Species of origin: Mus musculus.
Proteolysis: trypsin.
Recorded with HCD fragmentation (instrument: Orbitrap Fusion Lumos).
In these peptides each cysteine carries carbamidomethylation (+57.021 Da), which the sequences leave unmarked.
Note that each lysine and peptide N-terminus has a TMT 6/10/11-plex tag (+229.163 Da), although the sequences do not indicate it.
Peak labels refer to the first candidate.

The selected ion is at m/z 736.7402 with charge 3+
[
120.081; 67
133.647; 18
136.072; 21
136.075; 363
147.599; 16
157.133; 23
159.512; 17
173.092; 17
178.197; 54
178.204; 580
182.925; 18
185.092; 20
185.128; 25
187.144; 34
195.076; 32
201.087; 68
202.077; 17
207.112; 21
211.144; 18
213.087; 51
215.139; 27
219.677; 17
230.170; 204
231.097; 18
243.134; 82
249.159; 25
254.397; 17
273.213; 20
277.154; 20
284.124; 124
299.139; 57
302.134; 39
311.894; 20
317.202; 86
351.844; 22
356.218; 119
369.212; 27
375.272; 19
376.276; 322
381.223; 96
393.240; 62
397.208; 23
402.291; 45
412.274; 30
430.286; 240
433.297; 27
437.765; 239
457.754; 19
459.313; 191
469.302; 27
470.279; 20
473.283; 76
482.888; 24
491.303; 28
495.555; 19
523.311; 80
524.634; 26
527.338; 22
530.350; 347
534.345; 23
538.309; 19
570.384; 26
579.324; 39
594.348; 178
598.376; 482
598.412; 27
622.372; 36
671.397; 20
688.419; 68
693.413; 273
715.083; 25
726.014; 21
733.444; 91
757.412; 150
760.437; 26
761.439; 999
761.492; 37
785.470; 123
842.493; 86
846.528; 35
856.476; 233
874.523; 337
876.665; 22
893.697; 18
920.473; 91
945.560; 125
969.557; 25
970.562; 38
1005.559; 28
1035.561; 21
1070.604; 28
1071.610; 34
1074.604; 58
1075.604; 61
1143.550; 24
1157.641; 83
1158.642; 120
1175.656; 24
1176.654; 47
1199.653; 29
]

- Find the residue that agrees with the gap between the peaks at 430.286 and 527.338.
  A gap of 97.052 fits proline (P), residue mass 97.053.

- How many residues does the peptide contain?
  The peptide is 15 residues long.

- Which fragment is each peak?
  376.276 (y1) | 523.311 (y2) | 594.348 (y3) | 757.412 (y4) | 920.473 (y5) | 317.202 (b1) | 430.286 (b2) | 527.338 (b3) | 598.376 (b4) | 761.439 (b5) | 874.523 (b6) | 945.560 (b7) | 1074.604 (b8) | 1175.656 (b9) | 459.313 (y2-CH4SO) | 530.350 (y3-CH4SO) | 693.413 (y4-CH4SO) | 856.476 (y5-CH4SO) | 969.557 (y6-CH4SO) | 1070.604 (y7-CH4SO) | 1199.653 (y8-CH4SO) | 412.274 (b2-H2O) | 1157.641 (b9-H2O) | 402.291 (a2) | 570.384 (a4) | 733.444 (a5) | 846.528 (a6) | 157.133 (int. LA-CO) | 173.092 (int. AE-CO) | 185.128 (int. LA) | 187.144 (int. TL-CO) | 201.087 (int. AE) | 211.144 (int. IP) | 213.087 (int. ET-H2O) | 215.139 (int. TL) | 231.097 (int. ET) | 249.159 (int. YL-CO) | 277.154 (int. YL) | 284.124 (int. AET-H2O) | 302.134 (int. AET) | 136.075 (immonium Y) | 230.170 (tag ion) | 1071.610 (y7-CH4SO 13C) | 1075.604 (b8 13C)

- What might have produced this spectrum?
  SIPAYLAETLYYAM(ox)K 0.99

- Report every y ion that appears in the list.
  y1, y2, y3, y4 and y5.